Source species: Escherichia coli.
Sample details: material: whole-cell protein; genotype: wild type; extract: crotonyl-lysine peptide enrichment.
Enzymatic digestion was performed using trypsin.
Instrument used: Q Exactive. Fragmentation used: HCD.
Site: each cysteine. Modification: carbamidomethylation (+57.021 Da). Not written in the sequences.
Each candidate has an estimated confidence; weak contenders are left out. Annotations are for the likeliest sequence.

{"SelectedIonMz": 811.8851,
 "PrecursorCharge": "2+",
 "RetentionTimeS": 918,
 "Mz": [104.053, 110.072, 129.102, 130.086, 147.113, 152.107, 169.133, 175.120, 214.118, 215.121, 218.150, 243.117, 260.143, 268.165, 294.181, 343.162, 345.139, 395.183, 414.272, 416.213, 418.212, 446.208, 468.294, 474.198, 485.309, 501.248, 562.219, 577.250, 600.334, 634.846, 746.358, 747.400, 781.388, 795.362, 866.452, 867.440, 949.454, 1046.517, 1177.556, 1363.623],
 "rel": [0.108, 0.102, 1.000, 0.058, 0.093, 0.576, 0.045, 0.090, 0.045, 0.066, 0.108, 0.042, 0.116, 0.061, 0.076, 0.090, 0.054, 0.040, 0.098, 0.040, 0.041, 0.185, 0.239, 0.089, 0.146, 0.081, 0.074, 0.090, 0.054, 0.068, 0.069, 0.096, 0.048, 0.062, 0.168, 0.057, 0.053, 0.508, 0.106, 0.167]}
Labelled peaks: y1 +K 147.113; y2 +A 218.150; y3 +K[Crotonyl] 414.272; y4 +A 485.309; y5 +D 600.334; y6 +F 747.400; y9 +PSD 1046.517; y10 +M 1177.556; y12 +GE 1363.623; y13²⁺ +K 746.358; b2 +MK 260.143; b4 +GE 446.208; b5 +M 577.250; y1-H2O 129.102; y1-NH3 130.086; b2-NH3 243.117; a4 418.212; int. PSDFD 562.219; immonium M 104.053
Call: MKGEMPSDFDAK[Crotonyl]AK, probability 0.99
Mods: crotonylation on K12
Chemical formula: C70H111N17O23S2
Calculated mass: 1621.7480 Da
Bonds covered: 10 of 13
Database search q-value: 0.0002
Protein match: Transketolase 1 (tktA, P27302)
Organism: Escherichia coli